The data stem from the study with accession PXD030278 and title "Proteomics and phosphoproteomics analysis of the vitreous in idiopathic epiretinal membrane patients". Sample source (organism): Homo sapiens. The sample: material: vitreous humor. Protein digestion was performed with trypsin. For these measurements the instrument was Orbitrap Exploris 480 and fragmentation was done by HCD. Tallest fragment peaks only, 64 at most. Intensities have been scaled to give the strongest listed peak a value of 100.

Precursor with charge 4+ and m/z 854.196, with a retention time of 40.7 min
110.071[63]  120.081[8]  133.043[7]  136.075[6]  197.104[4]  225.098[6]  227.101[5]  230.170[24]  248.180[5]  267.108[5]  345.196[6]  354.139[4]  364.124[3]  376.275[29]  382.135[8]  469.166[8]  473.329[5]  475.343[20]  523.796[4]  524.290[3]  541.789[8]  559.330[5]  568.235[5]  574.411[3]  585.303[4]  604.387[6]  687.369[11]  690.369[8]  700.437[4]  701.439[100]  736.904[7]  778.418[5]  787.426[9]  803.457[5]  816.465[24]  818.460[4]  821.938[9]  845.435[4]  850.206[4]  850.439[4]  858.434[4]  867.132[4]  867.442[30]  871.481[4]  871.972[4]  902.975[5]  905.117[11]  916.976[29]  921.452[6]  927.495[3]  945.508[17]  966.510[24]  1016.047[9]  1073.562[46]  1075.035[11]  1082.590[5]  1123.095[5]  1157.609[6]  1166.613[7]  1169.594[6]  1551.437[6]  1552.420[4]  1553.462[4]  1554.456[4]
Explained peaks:
376.275  y1 +K[TMT6plex]
475.343  y2 +V
604.387  y3 +E
701.439  y4 +P
816.465  y5 +D
945.508  y6 +E
541.789  y7++ +H
1169.594  y8 +S
585.303  y8++
345.196  b1 +[TMT6plex]-D
559.330  b3 +TL
690.369  b4 +M
803.457  b5 +I
523.796  b7++ +SR
687.369  b10++ +TPE
736.904  b11++ +V
787.426  b12++ +T
867.442  b13++ +C[Carbamidomethyl]
916.976  b14++ +V
966.510  b15++ +V
1016.047  b16++ +V
1073.562  b17++ +D
1123.095  b18++ +V
1166.613  b19++ +S
905.117  b22+++ +HED
927.495  y6-H2O
778.418  b12-H2O++
858.434  b13-H2O++
1157.609  b19-H2O++
197.104  SH-CO internal
225.098  SH internal
227.101  PE internal
267.108  HE internal
354.139  SHE internal
364.124  HED-H2O internal
382.135  HED internal
469.166  SHED internal
110.071  Imm-H
133.043  Imm-C(cam)
230.170  cleaved tag
ID: [TMT6plex]-DTLMISRTPEVTC[Carbamidomethyl]VVVDVSHEDPEVK[TMT6plex], confident
Elemental formula: C141[13C]8H247N35[15N]2O49S2; Bond coverage: 21 of 25; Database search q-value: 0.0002; Observed mass: 3412.755 Da